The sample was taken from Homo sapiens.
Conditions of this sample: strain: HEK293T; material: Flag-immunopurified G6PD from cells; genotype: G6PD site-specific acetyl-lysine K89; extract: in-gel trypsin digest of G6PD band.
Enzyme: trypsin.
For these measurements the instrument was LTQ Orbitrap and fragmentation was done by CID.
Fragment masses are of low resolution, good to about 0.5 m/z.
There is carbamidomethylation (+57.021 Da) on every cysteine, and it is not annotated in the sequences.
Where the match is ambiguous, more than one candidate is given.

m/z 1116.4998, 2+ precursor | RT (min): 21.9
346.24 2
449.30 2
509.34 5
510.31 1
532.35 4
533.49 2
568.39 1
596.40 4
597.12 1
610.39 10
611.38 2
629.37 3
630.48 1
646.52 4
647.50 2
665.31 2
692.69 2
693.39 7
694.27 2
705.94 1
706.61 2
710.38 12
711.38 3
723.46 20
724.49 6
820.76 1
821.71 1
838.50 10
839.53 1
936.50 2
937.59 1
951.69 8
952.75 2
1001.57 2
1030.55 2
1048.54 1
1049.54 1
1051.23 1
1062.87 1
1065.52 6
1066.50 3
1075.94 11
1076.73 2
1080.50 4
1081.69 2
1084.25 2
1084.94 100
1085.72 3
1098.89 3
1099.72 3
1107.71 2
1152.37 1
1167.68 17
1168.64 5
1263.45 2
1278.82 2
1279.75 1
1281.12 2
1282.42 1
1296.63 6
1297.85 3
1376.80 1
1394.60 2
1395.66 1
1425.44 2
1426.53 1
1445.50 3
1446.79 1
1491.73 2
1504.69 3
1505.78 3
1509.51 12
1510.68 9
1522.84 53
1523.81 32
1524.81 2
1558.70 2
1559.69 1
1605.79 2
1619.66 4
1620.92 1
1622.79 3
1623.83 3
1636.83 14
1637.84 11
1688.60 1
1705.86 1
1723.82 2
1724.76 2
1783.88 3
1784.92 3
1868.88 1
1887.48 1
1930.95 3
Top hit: P(ox)GMFFNPEESELDLTYGNR (prob. 0.55); alternatively PGM(ox)FFNPEESELDLTYGNR (prob. 0.45)
These differ only in where the modification sits.
Protein: Glucose-6-phosphate 1-dehydrogenase (G6PD, P11413)
Residues: 409-427
Protein's organism: Homo sapiens
Ions assigned under the best match:
- 346.24: y3
- 509.34: y4
- 610.39: y5
- 723.46: y6
- 838.50: y7
- 951.69: y8
- 1080.50: y9
- 1167.68: y10
- 1296.63: y11
- 1522.84: y13
- 1636.83: y14
- 1783.88: y15
- 1930.95: y16
- 596.40: b5
- 710.38: b6
- 936.50: b8
- 1065.52: b9
- 1394.60: b12
- 1509.51: b13
- 1622.79: b14
- 1723.82: b15
- 1278.82: y11-H2O
- 1504.69: y13-H2O
- 1505.78: y13-NH3
- 693.39: b6-NH3
- 510.31: y4 13C
- 611.38: y5 13C
- 694.27: b6-NH3 13C
- 711.38: b6 13C
- 724.49: y6 13C
- 839.53: y7 13C
- 937.59: b8 13C
- 952.75: y8 13C
- 1066.50: b9 13C
- 1081.69: y9 13C
- 1168.64: y10 13C
- 1395.66: b12 13C
- 1510.68: b13 13C
- 1523.81: y13 13C
- 1623.83: b14 13C
- 1637.84: y14 13C
- 1724.76: b15 13C
- 1784.92: y15 13C